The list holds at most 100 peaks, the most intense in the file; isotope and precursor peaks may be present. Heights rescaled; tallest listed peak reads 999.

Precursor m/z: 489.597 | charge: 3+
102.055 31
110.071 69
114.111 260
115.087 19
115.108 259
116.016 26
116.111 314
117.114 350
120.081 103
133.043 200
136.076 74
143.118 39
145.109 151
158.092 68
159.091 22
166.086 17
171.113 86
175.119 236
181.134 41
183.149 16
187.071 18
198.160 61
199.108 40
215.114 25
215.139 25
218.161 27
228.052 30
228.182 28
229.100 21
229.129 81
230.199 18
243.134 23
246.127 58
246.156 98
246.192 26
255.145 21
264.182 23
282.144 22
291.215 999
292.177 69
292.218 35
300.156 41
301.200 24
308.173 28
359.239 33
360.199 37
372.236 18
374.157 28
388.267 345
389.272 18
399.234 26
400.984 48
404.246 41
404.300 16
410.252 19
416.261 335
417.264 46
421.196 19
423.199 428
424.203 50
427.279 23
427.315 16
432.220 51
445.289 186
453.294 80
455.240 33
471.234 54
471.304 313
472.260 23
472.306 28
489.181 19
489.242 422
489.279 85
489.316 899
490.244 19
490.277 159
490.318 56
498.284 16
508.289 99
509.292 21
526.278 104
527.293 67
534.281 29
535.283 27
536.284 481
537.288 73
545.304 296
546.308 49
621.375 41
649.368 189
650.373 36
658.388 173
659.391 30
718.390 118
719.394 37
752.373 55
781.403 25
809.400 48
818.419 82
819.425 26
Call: (itraq4)-YDLLC(cam)LEGLAR (confidence 99%)
Monoisotopic mass: 1465.7721 Da
Share of listed intensity explained: 47%
Bond coverage: 10 of 10
Source protein: Phenylalanine--tRNA ligase beta subunit (Farsb, Q9WUA2)
Protein positions: 72-82
Precursor neutral mass: 1465.769 Da
Residues the ladder does not order: none
Explained peaks: 175.119 -> y1; 246.156 -> y2; 359.239 -> y3; 416.261 -> y4; 545.304 -> y5; 658.388 -> y6; 818.419 -> y7; 308.173 -> b1; 423.199 -> b2; 536.284 -> b3; 649.368 -> b4; 809.400 -> b5; 158.092 -> y1-NH3; 229.129 -> y2-NH3; 399.234 -> y4-NH3; 527.293 -> y5-H2O; 508.289 -> a3; 621.375 -> a4; 781.403 -> a5; 282.144 -> int LEG-H2O; 300.156 -> int LEG; 102.055 -> immonium E; 133.043 -> immonium C(cam); 136.076 -> immonium Y; 145.109 -> intact tag; 114.111 -> reporter ion; 115.108 -> reporter ion; 116.111 -> reporter ion; 117.114 -> reporter ion; 417.264 -> y4 isotope; 424.203 -> b2 isotope; 509.292 -> a3 isotope; 537.288 -> b3 isotope; 546.308 -> y5 isotope; 650.373 -> b4 isotope; 659.391 -> y6 isotope; 819.425 -> y7 isotope

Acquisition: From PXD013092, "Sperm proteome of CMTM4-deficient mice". Sample source (organism): Mus musculus. Cmtm4 knockout mice made by CRISPR-Cas9 show male infertility. Sperm proteins from pooled knockout and wild-type mice were compared by iTRAQ-labelled quantitative proteomics. Sample conditions: material: sperm; itraq mix: Cmtm4 knockout and wild type. Protease: trypsin. Instrument: Q Exactive.